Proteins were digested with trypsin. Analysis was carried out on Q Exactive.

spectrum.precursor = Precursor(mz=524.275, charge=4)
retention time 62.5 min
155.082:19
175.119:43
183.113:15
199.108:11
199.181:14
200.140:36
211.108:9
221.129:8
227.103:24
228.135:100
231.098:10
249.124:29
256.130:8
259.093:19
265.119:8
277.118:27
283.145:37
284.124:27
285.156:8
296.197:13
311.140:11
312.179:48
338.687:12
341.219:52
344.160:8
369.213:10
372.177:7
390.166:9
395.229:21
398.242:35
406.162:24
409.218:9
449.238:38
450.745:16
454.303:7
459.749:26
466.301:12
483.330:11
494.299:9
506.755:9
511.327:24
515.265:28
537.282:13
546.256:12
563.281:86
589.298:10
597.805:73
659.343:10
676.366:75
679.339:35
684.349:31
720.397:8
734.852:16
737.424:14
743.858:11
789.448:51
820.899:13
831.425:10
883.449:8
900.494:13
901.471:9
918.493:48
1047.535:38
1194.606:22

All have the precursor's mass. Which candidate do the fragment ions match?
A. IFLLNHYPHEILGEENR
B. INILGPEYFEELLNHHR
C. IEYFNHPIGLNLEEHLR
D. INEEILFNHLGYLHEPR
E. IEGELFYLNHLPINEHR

The answer is B.

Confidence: 0.99
Matched peaks: 155.082: int(GP) | 175.119: y1 | 199.108: int(PE-CO) | 200.140: a2 | 211.108: b2-NH3 | 227.103: int(PE) | 228.135: b2 | 231.098: int(EE-CO) | 249.124: int(FE-CO) | 259.093: int(EE) | 277.118: int(FE) | 283.145: int(YF-CO) | 284.124: int(GPE) | 311.140: int(YF) | 312.179: y2 | 338.687: y5^2 | 341.219: b3 | 372.177: int(EEL) | 390.166: int(PEY) | 395.229: y6^2 | 398.242: int(NILG) | 406.162: int(FEE) | 449.238: y3 | 450.745: y7-H2O^2 | 454.303: b4 | 459.749: y7^2 | 483.330: a5 | 494.299: b5-NH3 | 511.327: b5 | 515.265: y8-H2O^2 | 546.256: y4-NH3 | 563.281: y4 | 589.298: y9-NH3^2 | 597.805: y9^2 | 659.343: y5-NH3 | 676.366: y5 | 679.339: y10^2 | 720.397: b7-NH3 | 734.852: y11-H2O^2 | 737.424: b7 | 743.858: y11^2 | 789.448: y6 | 820.899: y13^2 | 901.471: y7-NH3 | 918.493: y7 | 1194.606: y9